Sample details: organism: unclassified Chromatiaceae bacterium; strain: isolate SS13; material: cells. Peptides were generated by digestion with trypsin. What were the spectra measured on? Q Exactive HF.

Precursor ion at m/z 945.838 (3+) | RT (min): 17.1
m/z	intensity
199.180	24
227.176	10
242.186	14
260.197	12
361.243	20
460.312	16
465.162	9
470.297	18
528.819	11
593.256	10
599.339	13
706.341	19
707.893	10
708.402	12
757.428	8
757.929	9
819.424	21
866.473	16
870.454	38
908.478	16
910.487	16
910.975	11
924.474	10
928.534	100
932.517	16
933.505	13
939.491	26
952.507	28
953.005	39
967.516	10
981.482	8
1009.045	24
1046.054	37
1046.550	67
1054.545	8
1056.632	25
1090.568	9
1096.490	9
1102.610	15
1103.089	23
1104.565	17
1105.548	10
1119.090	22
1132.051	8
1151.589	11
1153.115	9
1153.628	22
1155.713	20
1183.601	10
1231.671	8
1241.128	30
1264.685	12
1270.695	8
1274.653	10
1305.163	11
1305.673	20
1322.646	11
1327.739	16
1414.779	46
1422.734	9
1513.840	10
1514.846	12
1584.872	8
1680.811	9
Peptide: VLKDEGYIADFAVSGDVKPELEVTLK
Assignment confidence: very likely
Runners-up: none
Elemental formula: C129H207N29O42 | Monoisotopic mass: 2834.4953 Da | Intensity explained: 35% | Backbone bonds with an ion: 11 of 25 | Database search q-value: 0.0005 | Order not fixed by the main ion series: V1-D10, G15-D16, P19-E22, L25-K26
Annotation:
199.180	24	unknown
227.176	10	unknown
242.186	14	y2-H2O
260.197	12	y2
361.243	20	y3
460.312	16	y4
465.162	9	int DEGY
470.297	18	unknown
528.819	11	y9++
593.256	10	unknown
599.339	13	unknown
706.341	19	unknown
707.893	10	y13++
708.402	12	unknown
757.428	8	y14++
757.929	9	y14++ iso1
819.424	21	unknown
866.473	16	y16++
870.454	38	unknown
908.478	16	unknown
910.487	16	unknown
910.975	11	unknown
924.474	10	unknown
928.534	100	y8
932.517	16	unknown
933.505	13	unknown
939.491	26	unknown
952.507	28	unknown
953.005	39	unknown
967.516	10	unknown
981.482	8	unknown
1009.045	24	unknown
1046.054	37	unknown
1046.550	67	unknown
1054.545	8	unknown
1056.632	25	y9
1090.568	9	unknown
1096.490	9	unknown
1102.610	15	unknown
1103.089	23	unknown
1104.565	17	b10
1105.548	10	unknown
1119.090	22	unknown
1132.051	8	unknown
1151.589	11	unknown
1153.115	9	unknown
1153.628	22	unknown
1155.713	20	y10
1183.601	10	unknown
1231.671	8	unknown
1241.128	30	unknown
1264.685	12	unknown
1270.695	8	unknown
1274.653	10	unknown
1305.163	11	unknown
1305.673	20	unknown
1322.646	11	b12
1327.739	16	y12
1414.779	46	y13
1422.734	9	unknown
1513.840	10	y14
1514.846	12	y14 iso1
1584.872	8	y15
1680.811	9	b16